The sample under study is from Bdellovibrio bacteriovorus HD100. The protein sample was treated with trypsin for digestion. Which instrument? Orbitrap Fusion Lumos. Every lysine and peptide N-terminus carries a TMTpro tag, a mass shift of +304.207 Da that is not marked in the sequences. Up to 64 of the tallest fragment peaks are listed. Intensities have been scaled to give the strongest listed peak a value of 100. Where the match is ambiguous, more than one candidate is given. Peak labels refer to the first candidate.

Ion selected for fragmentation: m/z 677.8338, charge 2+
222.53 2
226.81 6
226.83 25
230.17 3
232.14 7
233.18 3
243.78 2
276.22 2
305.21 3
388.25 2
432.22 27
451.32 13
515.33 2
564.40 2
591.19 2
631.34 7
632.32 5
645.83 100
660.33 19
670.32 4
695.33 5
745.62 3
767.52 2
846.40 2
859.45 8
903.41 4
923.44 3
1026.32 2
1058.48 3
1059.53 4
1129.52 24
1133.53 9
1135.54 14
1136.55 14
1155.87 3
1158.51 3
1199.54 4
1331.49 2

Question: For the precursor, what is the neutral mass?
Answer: A neutral mass of 1353.653 Da follows from (m/z − 1.00728) × 2.

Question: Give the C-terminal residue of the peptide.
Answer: Arginine, symbol R.

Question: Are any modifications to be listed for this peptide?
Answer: Yes. The peptide carries the following: oxidation on M1.

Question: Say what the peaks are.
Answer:
  232.14 y2
  432.22 y4
  660.33 y6
  846.40 y8
  903.41 y9
  695.33 b4
  923.44 b6
  631.34 b4-CH4SO
  859.45 b6-CH4SO
  1059.53 b8-CH4SO
  645.83 parent-CH4SO^2
  305.21 intact tag

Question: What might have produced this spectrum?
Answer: M(ox)GADIDAEGR
P(correct): 99%

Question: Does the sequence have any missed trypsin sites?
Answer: No.